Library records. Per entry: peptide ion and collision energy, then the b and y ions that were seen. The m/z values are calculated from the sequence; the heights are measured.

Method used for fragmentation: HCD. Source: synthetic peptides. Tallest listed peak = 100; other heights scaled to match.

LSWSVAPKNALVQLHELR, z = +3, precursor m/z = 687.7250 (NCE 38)
1) 175.119; 42 y1
2) 201.123; 31 b2
3) 277.656; 15 y4 2+
4) 288.203; 60 y2
5) 398.227; 5 y6 2+
6) 417.246; 22 y3
7) 474.235; 4 b4
8) 554.305; 67 y4
9) 660.891; 19 y11 2+
10) 667.389; 55 y5
11) 709.417; 38 y12 2+
12) 744.936; 16 y13 2+
13) 795.447; 100 y6
14) 837.986; 5 y15 2+
15) 894.516; 84 y7
16) 1007.600; 49 y8
17) 1054.568; 13 b10
18) 1078.637; 38 y9
19) 1192.680; 65 y10
20) 1320.775; 11 y11
21) 1417.827; 29 y12

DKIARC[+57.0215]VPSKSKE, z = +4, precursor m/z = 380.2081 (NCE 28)
1) 148.060; 20 y1
2) 244.129; 11 b2
3) 246.145; 2 y4 2+
4) 276.155; 7 y2
5) 338.187; 18 y6 2+
6) 357.213; 7 b3
7) 363.187; 31 y3
8) 364.194; 9 y9 3+
9) 372.695; 11 b6 2+
10) 387.873; 22 y10 3+
11) 422.229; 31 b7 2+
12) 425.568; 100 y11 3+
13) 457.591; 11 b12 3+
14) 468.266; 11 y12 3+
15) 470.755; 4 b8 2+
16) 491.282; 16 y4
17) 514.271; 7 b9 2+
18) 578.314; 18 y5
19) 581.306; 9 y10 2+
20) 675.367; 18 y6
21) 843.451; 4 b7

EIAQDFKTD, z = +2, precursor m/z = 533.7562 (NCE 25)
1) 134.045; 9 y1
2) 235.092; 26 y2
3) 243.134; 31 b2
4) 314.171; 6 b3
5) 363.187; 25 y3
6) 377.174; 17 y6 2+
7) 412.693; 30 y7 2+
8) 442.230; 3 b4
9) 467.237; 1 b8 2+
10) 469.235; 3 y8 2+
11) 510.256; 26 y4
12) 557.257; 3 b5
13) 625.283; 70 y5
14) 704.325; 3 b6
15) 753.341; 30 y6
16) 824.378; 100 y7
17) 832.420; 3 b7
18) 933.468; 2 b8
19) 937.463; 1 y8

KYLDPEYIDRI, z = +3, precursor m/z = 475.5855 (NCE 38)
1) 132.102; 5 y1
2) 203.128; 1 b3 2+
3) 288.203; 44 y2
4) 292.166; 10 b2
5) 403.230; 100 y3
6) 405.250; 35 b3
7) 455.221; 3 b7 2+
8) 516.314; 86 y4
9) 520.277; 84 b4
10) 567.295; 11 y9 2+
11) 617.329; 8 b5
12) 679.377; 71 y5
13) 746.372; 19 b6
14) 808.420; 7 y6
15) 905.473; 2 y7
16) 909.435; 2 b7

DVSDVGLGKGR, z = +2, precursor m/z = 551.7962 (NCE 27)
1) 175.119; 2 y1
2) 215.103; 46 b2
3) 232.140; 8 y2
4) 294.185; 3 y6 2+
5) 302.135; 12 b3
6) 343.719; 18 y7 2+
7) 360.235; 3 y3
8) 401.233; 11 y8 2+
9) 417.162; 36 b4
10) 417.257; 29 y4
11) 444.749; 87 y9 2+
12) 494.283; 19 y10 2+
13) 516.230; 8 b5
14) 530.341; 12 y5
15) 573.251; 6 b6
16) 587.362; 100 y6
17) 686.431; 32 y7
18) 801.458; 22 y8
19) 888.490; 82 y9

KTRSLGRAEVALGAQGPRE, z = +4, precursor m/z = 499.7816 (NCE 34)
1) 148.060; 39 y1
2) 201.111; 4 y3 2+
3) 229.622; 3 y4 2+
4) 293.651; 2 y5 2+
5) 304.162; 5 y2
6) 366.884; 2 b10 3+
7) 390.563; 7 b11 3+
8) 401.214; 16 y3
9) 414.222; 2 y8 2+
10) 428.258; 2 b12 3+
11) 447.265; 3 b13 3+
12) 458.236; 76 y4
13) 499.275; 24 y10 2+
14) 500.288; 44 b9 2+
15) 549.823; 18 b10 2+
16) 585.341; 100 b11 2+
17) 586.294; 36 y5
18) 641.883; 19 b12 2+
19) 657.331; 8 y6
20) 670.394; 92 b13 2+
21) 705.912; 36 b14 2+
22) 714.353; 22 y7
23) 827.437; 2 y8

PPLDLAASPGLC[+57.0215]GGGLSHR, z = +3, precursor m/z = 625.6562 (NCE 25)
1) 175.119; 3 y1
2) 285.161; 3 y5 2+
3) 313.672; 10 y6 2+
4) 342.183; 23 y7 2+
5) 399.210; 11 y3
6) 422.198; 64 y8 2+
7) 423.224; 17 b4
8) 478.740; 14 y9 2+
9) 512.294; 3 y4
10) 555.777; 92 y11 2+
11) 569.315; 6 y5
12) 599.293; 14 y12 2+
13) 607.345; 5 b6
14) 626.337; 99 y6
15) 678.382; 14 b7
16) 683.358; 100 y7
17) 726.872; 4 y15 2+
18) 765.414; 56 b8
19) 843.389; 91 y8
20) 850.925; 12 b18 2+
21) 889.454; 13 y18 2+
22) 919.488; 76 b10
23) 1032.572; 41 b11
24) 1192.603; 4 b12

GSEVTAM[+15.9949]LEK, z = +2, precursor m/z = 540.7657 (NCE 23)
1) 145.061; 11 b2
2) 147.113; 11 y1
3) 274.103; 34 b3
4) 276.155; 6 y2
5) 354.683; 5 y6 2+
6) 373.172; 26 b4
7) 389.239; 6 y3
8) 404.218; 3 y7 2+
9) 468.739; 12 y8 2+
10) 474.219; 10 b5
11) 512.255; 4 y9 2+
12) 536.275; 10 y4
13) 545.257; 2 b6
14) 607.312; 30 y5
15) 692.292; 2 b7
16) 708.360; 100 y6
17) 805.376; 2 b8
18) 807.428; 44 y7
19) 934.419; 4 b9
20) 936.471; 10 y8

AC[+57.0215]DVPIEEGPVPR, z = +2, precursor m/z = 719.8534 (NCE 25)
1) 232.075; 25 b2
2) 272.172; 13 y2
3) 347.102; 89 b3
4) 446.170; 39 b4
5) 468.293; 2 y4
6) 497.272; 17 y9 2+
7) 525.314; 9 y5
8) 543.223; 2 b5
9) 546.806; 4 y10 2+
10) 654.357; 5 y6
11) 656.307; 1 b6
12) 783.400; 6 y7
13) 896.484; 3 y8
14) 914.392; 1 b8
15) 993.536; 100 y9
16) 1092.605; 3 y10
17) 1167.535; 2 b11
18) 1207.632; 8 y11

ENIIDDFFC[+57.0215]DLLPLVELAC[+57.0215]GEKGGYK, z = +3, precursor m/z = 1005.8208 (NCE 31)
1) 147.113; 5 y1
2) 244.093; 100 b2
3) 310.176; 1 y2
4) 357.177; 61 b3
5) 367.198; 1 y3
6) 424.219; 5 y4
7) 470.261; 6 b4
8) 552.314; 10 y5
9) 585.288; 1 b5
10) 606.290; 3 y11 2+
11) 700.315; 2 b6
12) 738.378; 12 y7
13) 760.893; 39 y14 2+
14) 817.435; 10 y15 2+
15) 873.977; 6 y16 2+
16) 898.409; 17 y8
17) 931.490; 9 y17 2+
18) 969.446; 21 y9
19) 1011.505; 19 y18 2+
20) 1082.530; 17 y10
21) 1085.040; 15 y19 2+
22) 1158.574; 11 y20 2+
23) 1211.573; 23 y11
24) 1216.087; 8 y21 2+
25) 1273.601; 20 y22 2+
26) 1310.641; 10 y12
27) 1330.143; 11 y23 2+
28) 1423.725; 4 y13
29) 1520.778; 80 y14
30) 1633.862; 8 y15

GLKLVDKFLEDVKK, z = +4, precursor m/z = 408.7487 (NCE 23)
1) 187.642; 100 y3 2+
2) 245.155; 5 y4 2+
3) 275.208; 11 y2
4) 336.203; 11 y8 3+
5) 366.219; 5 y6 2+
6) 412.292; 11 b4
7) 439.753; 16 y7 2+
8) 487.961; 26 y12 3+
9) 489.303; 5 y4
10) 561.314; 5 y9 2+
11) 629.856; 37 b11 2+

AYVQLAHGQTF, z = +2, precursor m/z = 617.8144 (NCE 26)
1) 166.086; 45 y1
2) 235.108; 100 b2
3) 267.134; 39 y2
4) 334.176; 20 b3
5) 451.230; 3 y8 2+
6) 462.235; 9 b4
7) 484.751; 8 b9 2+
8) 500.764; 16 y9 2+
9) 535.275; 18 b10 2+
10) 575.319; 3 b5
11) 582.296; 3 y10 2+
12) 589.273; 12 y5
13) 660.310; 20 y6
14) 773.394; 29 y7
15) 783.415; 4 b7
16) 840.436; 5 b8
17) 901.453; 37 y8
18) 968.495; 41 b9
19) 1000.521; 67 y9
20) 1069.542; 18 b10